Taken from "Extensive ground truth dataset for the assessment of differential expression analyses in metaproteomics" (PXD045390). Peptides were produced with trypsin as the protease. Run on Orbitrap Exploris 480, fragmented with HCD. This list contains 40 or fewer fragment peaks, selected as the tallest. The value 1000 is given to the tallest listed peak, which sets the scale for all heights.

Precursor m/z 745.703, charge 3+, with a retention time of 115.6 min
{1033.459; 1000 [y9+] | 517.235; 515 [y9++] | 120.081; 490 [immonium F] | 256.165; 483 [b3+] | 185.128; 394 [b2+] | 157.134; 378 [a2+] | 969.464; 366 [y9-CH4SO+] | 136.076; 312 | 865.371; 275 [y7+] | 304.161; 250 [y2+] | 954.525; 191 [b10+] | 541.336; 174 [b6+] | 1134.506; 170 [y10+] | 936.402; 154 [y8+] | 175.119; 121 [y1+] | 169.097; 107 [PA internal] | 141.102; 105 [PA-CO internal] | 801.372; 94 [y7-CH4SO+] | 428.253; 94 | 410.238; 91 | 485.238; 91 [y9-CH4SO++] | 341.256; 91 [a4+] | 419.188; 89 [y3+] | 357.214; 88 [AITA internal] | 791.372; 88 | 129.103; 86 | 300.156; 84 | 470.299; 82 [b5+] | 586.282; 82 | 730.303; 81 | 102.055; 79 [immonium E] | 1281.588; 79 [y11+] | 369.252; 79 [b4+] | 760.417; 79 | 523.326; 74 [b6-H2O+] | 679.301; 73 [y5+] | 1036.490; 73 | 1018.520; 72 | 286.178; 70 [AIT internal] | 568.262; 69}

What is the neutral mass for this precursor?
2234.087 Da; that is (m/z − 1.00728) times 3.

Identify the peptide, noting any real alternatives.
ALAITALGNEFTPAGEM[Oxidation]IDER
Match probability: 99%
Alternative assignments: -

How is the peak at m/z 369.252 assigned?
Assignment for m/z 369.252: b4+, i.e. the first 4 residues (ALAI), charge 1+.